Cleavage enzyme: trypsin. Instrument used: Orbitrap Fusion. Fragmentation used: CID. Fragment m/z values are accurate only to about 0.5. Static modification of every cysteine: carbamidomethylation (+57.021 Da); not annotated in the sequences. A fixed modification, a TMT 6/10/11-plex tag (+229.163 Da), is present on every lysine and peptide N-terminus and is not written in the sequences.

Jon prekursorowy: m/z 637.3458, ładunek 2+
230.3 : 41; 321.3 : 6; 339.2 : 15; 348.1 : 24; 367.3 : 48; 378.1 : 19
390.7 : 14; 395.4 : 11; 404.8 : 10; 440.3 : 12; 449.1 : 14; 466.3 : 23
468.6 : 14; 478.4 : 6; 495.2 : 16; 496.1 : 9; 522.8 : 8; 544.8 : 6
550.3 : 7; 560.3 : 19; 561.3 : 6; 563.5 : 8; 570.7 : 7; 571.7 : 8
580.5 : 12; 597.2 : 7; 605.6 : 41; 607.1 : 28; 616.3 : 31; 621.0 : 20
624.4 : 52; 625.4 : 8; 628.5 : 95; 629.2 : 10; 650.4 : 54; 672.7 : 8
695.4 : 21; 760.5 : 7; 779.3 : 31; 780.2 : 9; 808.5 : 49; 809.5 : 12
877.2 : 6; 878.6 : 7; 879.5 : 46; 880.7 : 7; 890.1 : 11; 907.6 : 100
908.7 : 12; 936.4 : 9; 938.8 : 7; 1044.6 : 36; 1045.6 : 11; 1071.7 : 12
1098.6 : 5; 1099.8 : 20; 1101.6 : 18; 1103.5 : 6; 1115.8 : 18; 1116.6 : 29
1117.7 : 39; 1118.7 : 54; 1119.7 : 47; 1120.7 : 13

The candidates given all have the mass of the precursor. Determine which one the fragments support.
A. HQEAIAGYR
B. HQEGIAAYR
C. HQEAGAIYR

It is A, HQEAIAGYR. Matched fragment ions of the b and y series: 19 for A, 11 for B and 14 for C.

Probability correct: 99%
Peak assignments: y2-17 at 321.3 | a1 at 339.2 | b1 at 367.3 | y3-17 at 378.1 | b5^2 at 404.8 | b6^2 at 440.3 | y4 at 466.3 | b2-17 at 478.4 | b2 at 495.2 | b8^2 at 550.3 | b3 at 624.4 | b3 M+1 at 625.4 | parent-18^2 at 628.5 | y6 at 650.4 | b4 at 695.4 | y7 at 779.3 | y7 M+1 at 780.2 | b5 at 808.5 | b5 M+1 at 809.5 | b6 at 879.5 | b6 M+1 at 880.7 | y8 at 907.6 | y8 M+1 at 908.7 | b7 at 936.4